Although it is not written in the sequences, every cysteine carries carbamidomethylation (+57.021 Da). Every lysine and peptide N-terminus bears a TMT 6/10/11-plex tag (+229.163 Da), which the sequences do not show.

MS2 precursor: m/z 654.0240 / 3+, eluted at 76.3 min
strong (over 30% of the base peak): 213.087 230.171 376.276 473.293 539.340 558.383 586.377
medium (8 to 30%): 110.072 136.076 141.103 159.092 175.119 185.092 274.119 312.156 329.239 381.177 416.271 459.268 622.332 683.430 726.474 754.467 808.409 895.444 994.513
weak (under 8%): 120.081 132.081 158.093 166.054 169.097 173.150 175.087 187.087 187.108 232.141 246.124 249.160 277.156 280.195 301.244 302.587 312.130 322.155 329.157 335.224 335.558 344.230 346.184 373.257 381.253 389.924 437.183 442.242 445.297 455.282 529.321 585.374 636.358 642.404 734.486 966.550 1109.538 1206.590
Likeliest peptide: VSGLPAPDVSWYLNGR
Assignment confidence: 0.99
Mods: only the fixed ones | Molecular formula: C87[13C]4H139N22[15N]O25 | Precursor mass error: +4.3 ppm | Backbone bonds with an ion: 15 of 15 | Taxon: Mus musculus | Order not fixed by the main ion series: none
Interpreted peaks: 136.076 = imm. Y, 141.103 = internal PA-CO, 158.093 = y1-NH3, 159.092 = imm. W, 169.097 = internal PA, 175.119 = y1, 185.092 = internal PD-CO, 187.108 = internal VS, 213.087 = internal PD, 230.171 = cleaved tag, 232.141 = y2, 246.124 = internal SW-CO, 249.160 = internal YL-CO, 274.119 = internal SW, 277.156 = internal YL, 301.244 = a1, 312.156 = internal PDV, 329.157 = y3-NH3, 329.239 = b1, 346.184 = y3, 381.177 = internal PAPD, 416.271 = b2, 437.183 = internal SWY, 442.242 = y4-NH3, 445.297 = a3, 455.282 = b3-H2O, 459.268 = y4, 473.293 = b3, 558.383 = a4, 586.377 = b4, 622.332 = y5, 683.430 = b5, 726.474 = a6, 754.467 = b6, 808.409 = y6, 895.444 = y7, 966.550 = b8, 994.513 = y8, 1109.538 = y9, 1206.590 = y10

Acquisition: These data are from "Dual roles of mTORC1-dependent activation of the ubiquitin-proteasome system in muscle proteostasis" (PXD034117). The biological source of the sample is Mus musculus. Sample conditions: material: skeletal muscle. The digest was prepared with trypsin. The mass spectrometer was Q Exactive HF.